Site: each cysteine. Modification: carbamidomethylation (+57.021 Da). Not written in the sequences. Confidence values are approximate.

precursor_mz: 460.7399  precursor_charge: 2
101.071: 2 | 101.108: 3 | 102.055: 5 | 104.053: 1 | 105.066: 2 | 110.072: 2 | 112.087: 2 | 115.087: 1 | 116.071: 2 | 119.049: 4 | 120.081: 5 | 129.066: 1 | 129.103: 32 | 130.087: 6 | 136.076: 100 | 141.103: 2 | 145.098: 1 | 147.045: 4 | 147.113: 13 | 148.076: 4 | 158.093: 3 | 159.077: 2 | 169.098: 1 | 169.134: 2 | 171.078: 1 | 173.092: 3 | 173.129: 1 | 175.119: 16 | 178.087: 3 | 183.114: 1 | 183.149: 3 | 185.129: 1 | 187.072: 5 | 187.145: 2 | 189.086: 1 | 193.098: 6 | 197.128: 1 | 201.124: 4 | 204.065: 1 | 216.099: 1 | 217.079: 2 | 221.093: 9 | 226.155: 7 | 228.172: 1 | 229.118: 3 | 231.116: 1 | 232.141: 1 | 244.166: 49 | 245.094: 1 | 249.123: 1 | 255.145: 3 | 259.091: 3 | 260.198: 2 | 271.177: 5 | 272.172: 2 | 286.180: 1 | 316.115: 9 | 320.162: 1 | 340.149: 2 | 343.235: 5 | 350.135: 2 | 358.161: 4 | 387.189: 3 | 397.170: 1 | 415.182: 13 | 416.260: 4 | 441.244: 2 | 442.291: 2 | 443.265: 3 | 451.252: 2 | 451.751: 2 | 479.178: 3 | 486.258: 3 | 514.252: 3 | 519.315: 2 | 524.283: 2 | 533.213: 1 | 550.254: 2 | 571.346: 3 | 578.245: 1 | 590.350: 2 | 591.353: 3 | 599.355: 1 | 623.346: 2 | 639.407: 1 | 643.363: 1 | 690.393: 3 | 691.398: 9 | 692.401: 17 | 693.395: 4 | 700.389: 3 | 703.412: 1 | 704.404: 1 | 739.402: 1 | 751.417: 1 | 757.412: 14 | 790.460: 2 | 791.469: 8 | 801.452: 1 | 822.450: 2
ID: YGEEVVPK
How sure: 99%
PTMs: none
Formula: C42H65N9O14
Monoisotopic mass: 919.4651 Da
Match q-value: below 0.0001
Source protein: Angiotensin-converting enzyme (B9X255)
Labelled peaks:
101.108  imm. K
102.055  imm. E
129.103  y1-H2O
130.087  y1-NH3
136.076  imm. Y
147.113  y1
159.077  int GE-CO
169.134  int VP-CO
187.072  int GE
193.098  a2
197.128  int VP
201.124  int EV-CO
221.093  b2
226.155  y2-H2O
229.118  int EV
244.166  y2
259.091  int EE
286.180  y5++
316.115  int GEE
340.149  int EEV-H2O
343.235  y3
350.135  b3
358.161  int EEV
415.182  int GEEV
479.178  b4
550.254  a5
571.346  y5
578.245  b5
700.389  y6
739.402  y7-H2O
757.412  y7

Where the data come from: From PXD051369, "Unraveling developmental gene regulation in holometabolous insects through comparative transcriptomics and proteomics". Biological source: Bombyx mori. Conditions of this sample: material: whole animal; time: pupa, day 3 post-pupation; stage: pupa. Enzyme: trypsin. MS/MS on Orbitrap Exploris 480, fragmentation by HCD.